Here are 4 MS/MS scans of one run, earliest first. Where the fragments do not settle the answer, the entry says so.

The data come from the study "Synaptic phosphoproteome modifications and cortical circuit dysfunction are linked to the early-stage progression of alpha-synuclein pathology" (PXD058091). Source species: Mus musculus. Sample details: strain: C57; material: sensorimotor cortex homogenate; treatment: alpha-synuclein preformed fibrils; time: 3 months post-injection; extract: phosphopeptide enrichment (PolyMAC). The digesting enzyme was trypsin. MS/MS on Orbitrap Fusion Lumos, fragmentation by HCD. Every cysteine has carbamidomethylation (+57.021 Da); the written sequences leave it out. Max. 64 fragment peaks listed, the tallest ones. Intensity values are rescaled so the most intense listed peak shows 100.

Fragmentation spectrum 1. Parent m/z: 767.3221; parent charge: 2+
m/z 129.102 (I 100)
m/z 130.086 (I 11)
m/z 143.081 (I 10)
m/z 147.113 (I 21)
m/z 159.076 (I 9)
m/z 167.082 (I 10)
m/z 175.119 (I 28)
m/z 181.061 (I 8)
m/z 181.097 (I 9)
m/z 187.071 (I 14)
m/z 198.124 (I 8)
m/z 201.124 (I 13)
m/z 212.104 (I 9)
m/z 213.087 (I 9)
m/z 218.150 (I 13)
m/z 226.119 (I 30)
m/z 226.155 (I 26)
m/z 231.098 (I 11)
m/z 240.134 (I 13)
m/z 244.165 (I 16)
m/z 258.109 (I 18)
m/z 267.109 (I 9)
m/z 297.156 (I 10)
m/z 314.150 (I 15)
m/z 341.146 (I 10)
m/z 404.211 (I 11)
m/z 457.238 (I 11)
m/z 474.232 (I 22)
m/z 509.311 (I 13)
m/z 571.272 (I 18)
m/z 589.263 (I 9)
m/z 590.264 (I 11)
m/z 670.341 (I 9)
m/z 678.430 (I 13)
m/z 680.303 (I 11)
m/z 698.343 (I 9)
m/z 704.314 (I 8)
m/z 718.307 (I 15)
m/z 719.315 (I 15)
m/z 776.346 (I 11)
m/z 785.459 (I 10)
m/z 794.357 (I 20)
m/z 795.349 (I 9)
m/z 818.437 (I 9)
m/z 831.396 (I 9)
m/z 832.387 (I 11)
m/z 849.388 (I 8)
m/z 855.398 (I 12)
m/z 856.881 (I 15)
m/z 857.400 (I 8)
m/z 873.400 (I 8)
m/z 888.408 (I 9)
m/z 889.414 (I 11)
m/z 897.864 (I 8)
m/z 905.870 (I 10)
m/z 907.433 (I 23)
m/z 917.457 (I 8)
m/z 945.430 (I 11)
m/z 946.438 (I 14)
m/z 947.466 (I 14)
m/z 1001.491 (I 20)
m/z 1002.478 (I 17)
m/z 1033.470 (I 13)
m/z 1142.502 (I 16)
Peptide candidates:
#1 QEDESGGLEDSPDR (strong, 90%)
Modified residues: none; Elemental formula: C59H92N18O30; Theoretical neutral mass: 1532.6227 Da; Source protein: Band 4.1-like protein 1 (Epb41l1, Q9Z2H5); Specificity: one end was not made by the enzyme; Order taken from the database: Q1-E2, D3-S5, S11-D13
What each peak is:
m/z 129.102 (I 100) <n/a>
m/z 130.086 (I 11) <n/a>
m/z 143.081 (I 10) <n/a>
m/z 147.113 (I 21) <n/a>
m/z 159.076 (I 9) <n/a>
m/z 167.082 (I 10) <n/a>
m/z 175.119 (I 28) <y1>
m/z 181.061 (I 8) <n/a>
m/z 181.097 (I 9) <n/a>
m/z 187.071 (I 14) <n/a>
m/z 198.124 (I 8) <n/a>
m/z 201.124 (I 13) <n/a>
m/z 212.104 (I 9) <n/a>
m/z 213.087 (I 9) <n/a>
m/z 218.150 (I 13) <n/a>
m/z 226.119 (I 30) <n/a>
m/z 226.155 (I 26) <n/a>
m/z 231.098 (I 11) <n/a>
m/z 240.134 (I 13) <n/a>
m/z 244.165 (I 16) <n/a>
m/z 258.109 (I 18) <b2>
m/z 267.109 (I 9) <n/a>
m/z 297.156 (I 10) <n/a>
m/z 314.150 (I 15) <n/a>
m/z 341.146 (I 10) <n/a>
m/z 404.211 (I 11) <n/a>
m/z 457.238 (I 11) <n/a>
m/z 474.232 (I 22) <y4>
m/z 509.311 (I 13) <n/a>
m/z 571.272 (I 18) <n/a>
m/z 589.263 (I 9) <y5>
m/z 590.264 (I 11) <n/a>
m/z 670.341 (I 9) <n/a>
m/z 678.430 (I 13) <n/a>
m/z 680.303 (I 11) <n/a>
m/z 698.343 (I 9) <n/a>
m/z 704.314 (I 8) <n/a>
m/z 718.307 (I 15) <y6>
m/z 719.315 (I 15) <n/a>
m/z 776.346 (I 11) <n/a>
m/z 785.459 (I 10) <n/a>
m/z 794.357 (I 20) <n/a>
m/z 795.349 (I 9) <n/a>
m/z 818.437 (I 9) <n/a>
m/z 831.396 (I 9) <y7>
m/z 832.387 (I 11) <n/a>
m/z 849.388 (I 8) <n/a>
m/z 855.398 (I 12) <n/a>
m/z 856.881 (I 15) <n/a>
m/z 857.400 (I 8) <n/a>
m/z 873.400 (I 8) <n/a>
m/z 888.408 (I 9) <y8>
m/z 889.414 (I 11) <n/a>
m/z 897.864 (I 8) <n/a>
m/z 905.870 (I 10) <n/a>
m/z 907.433 (I 23) <n/a>
m/z 917.457 (I 8) <n/a>
m/z 945.430 (I 11) <y9>
m/z 946.438 (I 14) <n/a>
m/z 947.466 (I 14) <n/a>
m/z 1001.491 (I 20) <n/a>
m/z 1002.478 (I 17) <n/a>
m/z 1033.470 (I 13) <n/a>
m/z 1142.502 (I 16) <n/a>

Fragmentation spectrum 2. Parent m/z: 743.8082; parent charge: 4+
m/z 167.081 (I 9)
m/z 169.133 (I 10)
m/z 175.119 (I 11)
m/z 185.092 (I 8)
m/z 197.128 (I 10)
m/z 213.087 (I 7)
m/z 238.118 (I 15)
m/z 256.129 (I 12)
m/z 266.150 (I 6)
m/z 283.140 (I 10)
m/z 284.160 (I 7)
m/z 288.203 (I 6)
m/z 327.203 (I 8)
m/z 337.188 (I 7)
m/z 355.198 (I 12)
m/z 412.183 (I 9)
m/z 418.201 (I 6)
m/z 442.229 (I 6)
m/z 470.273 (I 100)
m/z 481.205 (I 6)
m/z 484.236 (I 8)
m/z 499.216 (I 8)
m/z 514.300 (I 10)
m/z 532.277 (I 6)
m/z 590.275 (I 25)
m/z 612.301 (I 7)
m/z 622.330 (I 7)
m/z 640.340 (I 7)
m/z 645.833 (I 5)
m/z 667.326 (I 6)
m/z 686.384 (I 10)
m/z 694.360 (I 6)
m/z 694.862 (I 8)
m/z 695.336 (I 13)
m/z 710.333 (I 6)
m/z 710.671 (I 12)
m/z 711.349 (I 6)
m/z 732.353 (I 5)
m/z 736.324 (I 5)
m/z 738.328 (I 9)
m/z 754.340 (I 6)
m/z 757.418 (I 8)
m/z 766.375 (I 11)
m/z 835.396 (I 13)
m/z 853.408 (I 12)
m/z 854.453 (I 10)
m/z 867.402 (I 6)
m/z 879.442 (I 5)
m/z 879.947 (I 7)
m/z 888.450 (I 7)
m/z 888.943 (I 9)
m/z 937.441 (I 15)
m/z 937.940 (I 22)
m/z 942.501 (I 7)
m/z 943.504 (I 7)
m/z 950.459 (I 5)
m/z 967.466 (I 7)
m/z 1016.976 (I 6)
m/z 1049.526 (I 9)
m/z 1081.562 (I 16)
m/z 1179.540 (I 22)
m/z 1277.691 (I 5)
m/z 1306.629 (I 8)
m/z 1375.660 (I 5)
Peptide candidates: unidentified

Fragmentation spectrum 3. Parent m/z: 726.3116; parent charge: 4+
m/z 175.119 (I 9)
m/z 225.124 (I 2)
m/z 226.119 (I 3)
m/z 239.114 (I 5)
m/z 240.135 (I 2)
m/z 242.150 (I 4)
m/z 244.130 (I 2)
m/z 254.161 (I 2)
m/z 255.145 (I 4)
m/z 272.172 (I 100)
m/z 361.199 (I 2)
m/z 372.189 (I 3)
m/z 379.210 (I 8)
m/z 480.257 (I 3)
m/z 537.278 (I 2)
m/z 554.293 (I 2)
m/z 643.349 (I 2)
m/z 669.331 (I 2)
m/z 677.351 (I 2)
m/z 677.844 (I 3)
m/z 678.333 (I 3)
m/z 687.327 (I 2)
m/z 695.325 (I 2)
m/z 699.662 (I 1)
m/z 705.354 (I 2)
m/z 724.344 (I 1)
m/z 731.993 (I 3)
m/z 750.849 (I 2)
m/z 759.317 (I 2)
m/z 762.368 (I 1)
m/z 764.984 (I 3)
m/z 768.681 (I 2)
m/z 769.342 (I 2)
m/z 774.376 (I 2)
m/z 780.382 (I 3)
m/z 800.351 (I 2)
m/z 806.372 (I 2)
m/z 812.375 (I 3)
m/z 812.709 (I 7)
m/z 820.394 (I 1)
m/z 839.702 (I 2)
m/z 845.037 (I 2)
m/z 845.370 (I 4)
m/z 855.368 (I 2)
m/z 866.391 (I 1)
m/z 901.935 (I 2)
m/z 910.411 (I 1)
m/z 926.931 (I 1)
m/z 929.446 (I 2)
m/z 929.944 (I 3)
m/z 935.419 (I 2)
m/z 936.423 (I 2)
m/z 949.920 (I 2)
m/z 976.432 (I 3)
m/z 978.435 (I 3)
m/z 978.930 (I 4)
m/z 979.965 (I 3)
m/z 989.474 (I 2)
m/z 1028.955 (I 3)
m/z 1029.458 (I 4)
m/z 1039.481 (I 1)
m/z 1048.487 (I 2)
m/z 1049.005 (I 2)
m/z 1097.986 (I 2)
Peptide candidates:
#1 LQHTGPADDGATRS[Phospho]PS[Phospho]IDS[Phospho]IQKDPR (weak, 50%)
#2 LQHTGPADDGAT[Phospho]RS[Phospho]PSIDS[Phospho]IQKDPR (very weak, 15%)
#3 LQHTGPADDGAT[Phospho]RS[Phospho]PS[Phospho]IDSIQKDPR (very weak, 10%)
#4 LQHTGPADDGAT[Phospho]RSPS[Phospho]IDS[Phospho]IQKDPR (very weak, 5%)
Source protein: Plakophilin-4 (Pkp4, Q68FH0)
What each peak is (top candidate):
m/z 175.119 (I 9) <y1>
m/z 225.124 (I 2) <b2-17>
m/z 226.119 (I 3) <int GPA>
m/z 239.114 (I 5) <int HT>
m/z 240.135 (I 2) <n/a>
m/z 242.150 (I 4) <b2>
m/z 244.130 (I 2) <int KD>
m/z 254.161 (I 2) <y2-18>
m/z 255.145 (I 4) <y2-17>
m/z 272.172 (I 100) <y2>
m/z 361.199 (I 2) <b3-18>
m/z 372.189 (I 3) <int QKD>
m/z 379.210 (I 8) <b3>
m/z 480.257 (I 3) <b4>
m/z 537.278 (I 2) <b5>
m/z 554.293 (I 2) <n/a>
m/z 643.349 (I 2) <y5>
m/z 669.331 (I 2) <n/a>
m/z 677.351 (I 2) <n/a>
m/z 677.844 (I 3) <n/a>
m/z 678.333 (I 3) <n/a>
m/z 687.327 (I 2) <n/a>
m/z 695.325 (I 2) <b14-98^2>
m/z 699.662 (I 1) <n/a>
m/z 705.354 (I 2) <n/a>
m/z 724.344 (I 1) <n/a>
m/z 731.993 (I 3) <n/a>
m/z 750.849 (I 2) <n/a>
m/z 759.317 (I 2) <n/a>
m/z 762.368 (I 1) <n/a>
m/z 764.984 (I 3) <n/a>
m/z 768.681 (I 2) <n/a>
m/z 769.342 (I 2) <n/a>
m/z 774.376 (I 2) <n/a>
m/z 780.382 (I 3) <n/a>
m/z 800.351 (I 2) <n/a>
m/z 806.372 (I 2) <n/a>
m/z 812.375 (I 3) <n/a>
m/z 812.709 (I 7) <n/a>
m/z 820.394 (I 1) <b8>
m/z 839.702 (I 2) <n/a>
m/z 845.037 (I 2) <n/a>
m/z 845.370 (I 4) <n/a>
m/z 855.368 (I 2) <n/a>
m/z 866.391 (I 1) <n/a>
m/z 901.935 (I 2) <n/a>
m/z 910.411 (I 1) <n/a>
m/z 926.931 (I 1) <n/a>
m/z 929.446 (I 2) <n/a>
m/z 929.944 (I 3) <n/a>
m/z 935.419 (I 2) <b9>
m/z 936.423 (I 2) <b9 13C>
m/z 949.920 (I 2) <n/a>
m/z 976.432 (I 3) <n/a>
m/z 978.435 (I 3) <n/a>
m/z 978.930 (I 4) <n/a>
m/z 979.965 (I 3) <n/a>
m/z 989.474 (I 2) <n/a>
m/z 1028.955 (I 3) <n/a>
m/z 1029.458 (I 4) <n/a>
m/z 1039.481 (I 1) <n/a>
m/z 1048.487 (I 2) <n/a>
m/z 1049.005 (I 2) <n/a>
m/z 1097.986 (I 2) <n/a>

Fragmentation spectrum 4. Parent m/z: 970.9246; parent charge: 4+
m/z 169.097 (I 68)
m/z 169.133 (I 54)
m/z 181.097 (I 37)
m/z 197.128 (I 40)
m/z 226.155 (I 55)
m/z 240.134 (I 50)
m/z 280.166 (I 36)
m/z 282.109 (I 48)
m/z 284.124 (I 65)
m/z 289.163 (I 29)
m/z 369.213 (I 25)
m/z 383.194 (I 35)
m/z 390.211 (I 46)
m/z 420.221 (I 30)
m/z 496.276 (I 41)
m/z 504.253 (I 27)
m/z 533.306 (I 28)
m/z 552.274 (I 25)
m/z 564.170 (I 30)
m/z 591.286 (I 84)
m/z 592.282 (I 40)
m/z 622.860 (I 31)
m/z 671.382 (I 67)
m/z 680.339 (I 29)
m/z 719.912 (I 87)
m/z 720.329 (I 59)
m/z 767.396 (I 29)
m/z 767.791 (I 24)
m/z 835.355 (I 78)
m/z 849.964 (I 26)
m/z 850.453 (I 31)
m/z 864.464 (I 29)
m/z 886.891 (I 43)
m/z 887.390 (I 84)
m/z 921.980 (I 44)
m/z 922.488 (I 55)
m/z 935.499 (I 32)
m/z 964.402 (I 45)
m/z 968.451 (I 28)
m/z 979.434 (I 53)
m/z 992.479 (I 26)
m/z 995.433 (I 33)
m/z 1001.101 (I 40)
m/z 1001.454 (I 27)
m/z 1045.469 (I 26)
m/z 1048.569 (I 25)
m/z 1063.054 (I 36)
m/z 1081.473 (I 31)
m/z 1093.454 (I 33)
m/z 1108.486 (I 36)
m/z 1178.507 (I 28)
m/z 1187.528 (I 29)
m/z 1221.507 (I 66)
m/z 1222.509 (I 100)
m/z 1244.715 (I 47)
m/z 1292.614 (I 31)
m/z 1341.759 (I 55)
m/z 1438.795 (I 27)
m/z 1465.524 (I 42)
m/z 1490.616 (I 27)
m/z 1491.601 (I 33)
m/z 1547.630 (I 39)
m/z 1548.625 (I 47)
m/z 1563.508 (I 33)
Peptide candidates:
#1 SNGPT[Phospho]PELLASSPPDNKSPDEATAADQESEDDLSASR with an M+2 precursor (very weak, 15%)
#2 S[Phospho]N[Deamidated]GPTPELLASSPPDNKSPDEATAADQESEDDLSASR with an M+1 precursor (very weak, 15%)
#3 SNGPTPELLASS[Phospho]PPDNKSPDEATAADQESEDDLSASR with an M+2 precursor (very weak, 10%)
#4 S[Phospho]NGPTPELLASSPPDNKSPDEATAADQESEDDLSASR with an M+2 precursor (very weak, 5%)
What each peak is (top candidate):
m/z 169.097 (I 68) <n/a>
m/z 169.133 (I 54) <n/a>
m/z 181.097 (I 37) <n/a>
m/z 197.128 (I 40) <n/a>
m/z 226.155 (I 55) <n/a>
m/z 240.134 (I 50) <n/a>
m/z 280.166 (I 36) <n/a>
m/z 282.109 (I 48) <n/a>
m/z 284.124 (I 65) <n/a>
m/z 289.163 (I 29) <n/a>
m/z 369.213 (I 25) <n/a>
m/z 383.194 (I 35) <n/a>
m/z 390.211 (I 46) <n/a>
m/z 420.221 (I 30) <y4>
m/z 496.276 (I 41) <n/a>
m/z 504.253 (I 27) <n/a>
m/z 533.306 (I 28) <y5>
m/z 552.274 (I 25) <n/a>
m/z 564.170 (I 30) <n/a>
m/z 591.286 (I 84) <n/a>
m/z 592.282 (I 40) <n/a>
m/z 622.860 (I 31) <n/a>
m/z 671.382 (I 67) <n/a>
m/z 680.339 (I 29) <n/a>
m/z 719.912 (I 87) <n/a>
m/z 720.329 (I 59) <n/a>
m/z 767.396 (I 29) <n/a>
m/z 767.791 (I 24) <n/a>
m/z 835.355 (I 78) <n/a>
m/z 849.964 (I 26) <n/a>
m/z 850.453 (I 31) <n/a>
m/z 864.464 (I 29) <n/a>
m/z 886.891 (I 43) <n/a>
m/z 887.390 (I 84) <n/a>
m/z 921.980 (I 44) <n/a>
m/z 922.488 (I 55) <n/a>
m/z 935.499 (I 32) <n/a>
m/z 964.402 (I 45) <n/a>
m/z 968.451 (I 28) <n/a>
m/z 979.434 (I 53) <y9>
m/z 992.479 (I 26) <n/a>
m/z 995.433 (I 33) <n/a>
m/z 1001.101 (I 40) <n/a>
m/z 1001.454 (I 27) <n/a>
m/z 1045.469 (I 26) <n/a>
m/z 1048.569 (I 25) <n/a>
m/z 1063.054 (I 36) <n/a>
m/z 1081.473 (I 31) <n/a>
m/z 1093.454 (I 33) <n/a>
m/z 1108.486 (I 36) <y10>
m/z 1178.507 (I 28) <n/a>
m/z 1187.528 (I 29) <n/a>
m/z 1221.507 (I 66) <n/a>
m/z 1222.509 (I 100) <n/a>
m/z 1244.715 (I 47) <n/a>
m/z 1292.614 (I 31) <n/a>
m/z 1341.759 (I 55) <n/a>
m/z 1438.795 (I 27) <n/a>
m/z 1465.524 (I 42) <n/a>
m/z 1490.616 (I 27) <n/a>
m/z 1491.601 (I 33) <n/a>
m/z 1547.630 (I 39) <n/a>
m/z 1548.625 (I 47) <n/a>
m/z 1563.508 (I 33) <n/a>